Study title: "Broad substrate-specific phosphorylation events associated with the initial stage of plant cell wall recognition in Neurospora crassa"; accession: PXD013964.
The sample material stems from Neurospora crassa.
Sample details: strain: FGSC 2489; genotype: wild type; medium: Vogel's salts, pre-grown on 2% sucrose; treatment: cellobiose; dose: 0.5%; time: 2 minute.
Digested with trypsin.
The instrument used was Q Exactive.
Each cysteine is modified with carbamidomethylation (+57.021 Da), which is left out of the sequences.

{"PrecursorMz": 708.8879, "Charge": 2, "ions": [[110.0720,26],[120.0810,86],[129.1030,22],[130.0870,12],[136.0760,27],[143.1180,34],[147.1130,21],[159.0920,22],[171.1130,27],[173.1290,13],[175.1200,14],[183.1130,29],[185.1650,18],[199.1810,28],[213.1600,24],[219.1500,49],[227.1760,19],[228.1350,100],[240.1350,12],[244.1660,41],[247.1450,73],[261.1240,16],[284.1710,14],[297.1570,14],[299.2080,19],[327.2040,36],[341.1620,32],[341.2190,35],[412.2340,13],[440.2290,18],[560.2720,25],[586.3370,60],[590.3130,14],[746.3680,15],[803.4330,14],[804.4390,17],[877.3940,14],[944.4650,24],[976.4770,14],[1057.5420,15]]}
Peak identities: 147.11 is y1 +K; 284.17 is y2 +H; 944.47 is y8; 1057.54 is y9 +L; 247.15 is b2 +VF; 129.10 is y1-18; 130.09 is y1-17; 219.15 is a2; 110.07 is H immonium; 120.08 is F immonium
Likeliest peptide: VFILGVNFNEHK
Estimated probability: 90%
Other candidates: n/a
Mods: none
Error: +3.6 ppm
Backbone bonds with an ion: 5 of 11
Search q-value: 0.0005
From protein: Small ribosomal subunit protein uS13m (sws2, Q7S2C2)
Residues: 2-13
Observed mass: 1415.761 Da
Probably mixed in: GAVVIVMCPGWVK (2+), giving 228.14 is b3; 327.20 is b4; 586.34 is y5; 746.37 is y6; 976.48 is y8